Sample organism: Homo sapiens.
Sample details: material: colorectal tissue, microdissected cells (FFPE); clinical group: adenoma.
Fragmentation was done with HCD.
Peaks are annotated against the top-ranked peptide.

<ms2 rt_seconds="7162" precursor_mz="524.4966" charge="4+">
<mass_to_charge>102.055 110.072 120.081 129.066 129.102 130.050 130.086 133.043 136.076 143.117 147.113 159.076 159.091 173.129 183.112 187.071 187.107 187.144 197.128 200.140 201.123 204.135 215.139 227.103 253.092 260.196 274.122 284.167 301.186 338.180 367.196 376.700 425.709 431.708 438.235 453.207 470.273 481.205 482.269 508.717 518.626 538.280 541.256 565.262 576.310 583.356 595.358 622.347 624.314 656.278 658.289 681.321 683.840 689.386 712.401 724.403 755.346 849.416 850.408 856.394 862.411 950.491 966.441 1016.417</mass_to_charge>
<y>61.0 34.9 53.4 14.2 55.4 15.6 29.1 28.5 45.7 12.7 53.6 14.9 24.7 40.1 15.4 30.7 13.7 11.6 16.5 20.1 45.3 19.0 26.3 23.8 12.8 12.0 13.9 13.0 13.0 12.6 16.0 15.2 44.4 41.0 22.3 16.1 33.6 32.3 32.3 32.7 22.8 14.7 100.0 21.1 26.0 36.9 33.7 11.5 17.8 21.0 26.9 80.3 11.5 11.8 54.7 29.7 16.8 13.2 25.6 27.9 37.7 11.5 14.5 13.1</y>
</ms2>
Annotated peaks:
immonium E: 102.055
immonium H: 110.072
y1-18: 129.102
y1-17: 130.086
immonium C(cam): 133.043
y1: 147.113
a2: 173.129
b2-18: 183.112
b2: 201.123
y2: 284.167
b3: 338.180
b4: 453.207
internal-HDLD: 481.205
y8^2: 508.717
y4: 541.256
y9^2: 565.262
y5: 656.278
y11^2: 658.289
b6: 681.321
y6: 755.346
y7: 856.394
b9: 966.441
y8: 1016.417
Possible sequences:
1) SLHDLDVGEIC(cam)TVDPC(cam)HK - 99%
Modified residues: carbamidomethylation on C11 and carbamidomethylation on C16; Monoisotopic mass: 2093.9510 Da; Precursor error: +3.0 ppm; Intensity explained: 45%; Cleavages seen: 13 of 17; Protein match: Negative elongation factor B (NELFB, Q8WX92); Neutral mass: 2093.957 Da